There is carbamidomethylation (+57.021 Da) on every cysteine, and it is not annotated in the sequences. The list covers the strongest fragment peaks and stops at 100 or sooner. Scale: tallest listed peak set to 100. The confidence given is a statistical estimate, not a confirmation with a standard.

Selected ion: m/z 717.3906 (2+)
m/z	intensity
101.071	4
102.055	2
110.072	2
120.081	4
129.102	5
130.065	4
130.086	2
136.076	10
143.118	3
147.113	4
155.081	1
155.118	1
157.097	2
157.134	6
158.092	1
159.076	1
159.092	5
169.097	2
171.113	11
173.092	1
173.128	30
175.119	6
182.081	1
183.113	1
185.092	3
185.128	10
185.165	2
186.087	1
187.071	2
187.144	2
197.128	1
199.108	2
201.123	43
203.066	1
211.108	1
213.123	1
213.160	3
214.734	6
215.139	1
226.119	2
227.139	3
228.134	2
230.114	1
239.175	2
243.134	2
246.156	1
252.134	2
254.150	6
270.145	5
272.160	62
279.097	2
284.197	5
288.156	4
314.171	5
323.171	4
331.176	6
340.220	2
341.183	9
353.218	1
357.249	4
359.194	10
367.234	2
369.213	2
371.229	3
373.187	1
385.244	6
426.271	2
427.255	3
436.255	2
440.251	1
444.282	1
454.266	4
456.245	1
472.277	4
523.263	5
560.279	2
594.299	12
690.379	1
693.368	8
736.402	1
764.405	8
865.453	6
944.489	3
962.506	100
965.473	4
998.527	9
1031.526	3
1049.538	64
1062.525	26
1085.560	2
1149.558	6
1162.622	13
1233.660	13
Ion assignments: y1 +R (175.119); y4 +YAN (523.263); y5 +A (594.299); y6 +V (693.368); y7 +A (764.405); y8 +T (865.453); y9 +P (962.506); y10 +S (1049.538); y11 +L (1162.622); y12 +A (1233.660); b2 +SI (201.123); b3 +A (272.160); b4 +L (385.244); b5 +S (472.277); y1-NH3 (158.092); y9-H2O (944.489); y10-H2O (1031.526); b2-H2O (183.113); b3-H2O (254.150); b4-H2O (367.234); b5-H2O (454.266); a2 (173.128); a4 (357.249); a5 (444.282); internal-AV-CO (143.118); internal-TA-H2O (155.081); internal-SP-CO (157.097); internal-IA-CO (157.134); internal-AV (171.113); internal-TA (173.092); internal-SP (185.092); internal-IA (185.128); internal-AN (186.087); internal-PT (199.108); internal-PTA-H2O (252.134); internal-PTA (270.145); internal-ALSP (369.213); internal-PTAVA (440.251); imm. Y (136.076)
Putative IDs:
1) SIALSPTAVAYANR | secure, 99%
Modified residues: none
Molecular formula: C63H104N18O20
Calculated monoisotopic mass: 1432.7674 Da
Mass error: -0.5 ppm
Cleavages seen: 10 of 13
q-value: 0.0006

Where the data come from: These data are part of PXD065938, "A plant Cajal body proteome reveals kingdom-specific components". Sample source (organism): Nicotiana benthamiana. Formaldehyde-fixed leaves; FANS then FAPS of CoilinA-GFP particles, ultracentrifugation; or TurboID biotin labelling with streptavidin enrichment. SDS-PAGE in-gel digestion, C18 StageTips; nanoLC-MS/MS on Exploris 480 (top20 HCD) or Q Exactive HF (top7). Conditions of this sample: material: leaf; extract: streptavidin-enriched biotinylated proteins; treatment: biotin labelling; method: Q Exactive HF, top7; pooled peak list. Digest: trypsin. The peak lists were processed by MaxQuant, which moves fragments of known charge to their 1+ m/z.